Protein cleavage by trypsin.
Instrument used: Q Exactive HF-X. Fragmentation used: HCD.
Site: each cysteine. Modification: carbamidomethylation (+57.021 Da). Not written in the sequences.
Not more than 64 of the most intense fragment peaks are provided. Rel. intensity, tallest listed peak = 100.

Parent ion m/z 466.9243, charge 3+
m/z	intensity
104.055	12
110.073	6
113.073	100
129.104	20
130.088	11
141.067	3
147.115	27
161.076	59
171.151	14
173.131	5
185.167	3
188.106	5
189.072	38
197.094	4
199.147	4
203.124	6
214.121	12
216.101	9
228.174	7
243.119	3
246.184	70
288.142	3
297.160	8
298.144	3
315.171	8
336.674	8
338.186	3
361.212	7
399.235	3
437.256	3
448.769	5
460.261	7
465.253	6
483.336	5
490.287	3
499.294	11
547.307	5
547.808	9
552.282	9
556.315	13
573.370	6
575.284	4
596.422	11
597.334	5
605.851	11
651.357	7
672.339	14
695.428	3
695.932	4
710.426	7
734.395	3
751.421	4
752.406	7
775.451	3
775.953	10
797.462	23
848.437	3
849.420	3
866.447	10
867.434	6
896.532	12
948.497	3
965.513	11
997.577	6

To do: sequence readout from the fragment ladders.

The 3+ precursor at m/z 466.9243 corresponds to a neutral mass of 1397.751 Da.

y ions: C-terminus first, starting mass water plus a proton (19.018):
y1 147.115: +128.097 = K
y2 246.184: +99.069 = V
y3 361.212: +115.028 = D
y5 573.370: +212.158 = possibly L/I + V
y6 710.426: +137.056 = H
y7 797.462: +87.036 = S
y8 896.532: +99.070 = V
y9 997.577: +101.045 = T
Delta (MH+ - last y): 401.18 = a stretch of undetermined residues

The b series goes from the N-terminus, and its starting value is a proton (1.007):
b2 189.072: +188.065 = possibly G + M, or S + T
b3 288.142: +99.070 = V

The complement of y 997.577 lies 114.05 from b 288.142: N

Sequence with mass gaps: {188.065}VNTVSH{212.158}DVK.

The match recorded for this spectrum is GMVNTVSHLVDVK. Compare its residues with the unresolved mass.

188.065 Da is GM, whose residues add up to 188.062.
212.158 Da is LV, whose residues add up to 212.152.
The whole peptide comes to 1397.734 Da, against 1397.751 measured.

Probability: 0.99
Ions assigned: imm M (104.055) | imm H (110.073) | y1-H2O+ (129.104) | y1-NH3+ (130.088) | y1+ (147.115) | a2+ (161.076) | int NT-CO (188.106) | b2+ (189.072) | int VN (214.121) | int NT (216.101) | y2-H2O+ (228.174) | y2+ (246.184) | b3+ (288.142) | int VNT-H2O (297.160) | int VNT (315.171) | int SHL (338.186) | y3+ (361.212) | y7++ (399.235) | int VSHL (437.256) | y8++ (448.769) | int HLVD (465.253) | y9-H2O++ (490.287) | y9++ (499.294) | y10-H2O++ (547.307) | y10-NH3++ (547.808) | y10++ (556.315) | y5+ (573.370) | y11-NH3++ (597.334) | y11++ (605.851) | y6+ (710.426) | y7+ (797.462) | y8+ (896.532) | y9+ (997.577)